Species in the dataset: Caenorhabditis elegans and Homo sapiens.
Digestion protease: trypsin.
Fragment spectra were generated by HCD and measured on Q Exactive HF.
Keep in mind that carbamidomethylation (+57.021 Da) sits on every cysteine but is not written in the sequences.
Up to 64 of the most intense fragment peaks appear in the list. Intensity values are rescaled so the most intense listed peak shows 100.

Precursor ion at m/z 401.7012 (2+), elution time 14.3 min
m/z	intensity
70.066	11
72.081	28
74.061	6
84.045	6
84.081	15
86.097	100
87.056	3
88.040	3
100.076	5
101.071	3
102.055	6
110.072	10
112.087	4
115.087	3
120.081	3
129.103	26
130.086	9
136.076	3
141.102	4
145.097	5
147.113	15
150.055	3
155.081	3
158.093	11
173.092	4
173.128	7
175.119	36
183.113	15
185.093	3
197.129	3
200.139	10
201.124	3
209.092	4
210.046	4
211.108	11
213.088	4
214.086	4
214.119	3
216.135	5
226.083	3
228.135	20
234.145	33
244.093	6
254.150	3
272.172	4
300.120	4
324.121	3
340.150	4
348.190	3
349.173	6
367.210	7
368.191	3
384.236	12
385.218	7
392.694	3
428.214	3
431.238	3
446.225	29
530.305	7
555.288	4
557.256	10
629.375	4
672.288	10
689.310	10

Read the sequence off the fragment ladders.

The precursor at m/z 401.7012, charge 2+, has a neutral mass of 801.388 Da.

Start at 19.018 (water plus a proton) and follow the y series from the C-terminus:
y1 147.113: +128.095 = K
y2 234.145: +87.032 = S
y3 349.173: +115.028 = D
y4 446.225: +97.052 = P
y6 689.310: +243.085 = a mass that would fit D + Q, or E + N, or G + W
MH+ exceeds the last y ion by 113.09, corresponding to L/I

Putting the steps together: L(243.085 Da)PDSK. This is not a full sequence. Each L may be isoleucine.

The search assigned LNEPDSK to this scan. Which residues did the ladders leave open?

Gap 243.085 -> NE (243.086)
Its calculated mass is 801.387 Da, and the precursor gives 801.388.

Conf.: confident, 99%
Marked peaks: 147.113 = y1; 234.145 = y2; 349.173 = y3; 446.225 = y4; 689.310 = y6; 228.135 = b2; 129.103 = y1-H2O; 130.086 = y1-NH3; 216.135 = y2-H2O; 428.214 = y4-H2O; 557.256 = y5-H2O; 672.288 = y6-NH3; 211.108 = b2-NH3; 340.150 = b3-NH3; 200.139 = a2; 392.694 = prec-H2O 2+; 185.093 = internal-PD-CO; 213.088 = internal-PD; 226.083 = internal-NE-H2O; 244.093 = internal-NE; 300.120 = internal-PDS; 70.066 = imm(P); 84.045 = imm(E-H2O); 84.081 = imm(K-NH3); 86.097 = imm(L/I); 87.056 = imm(N); 88.040 = imm(D); 102.055 = imm(E)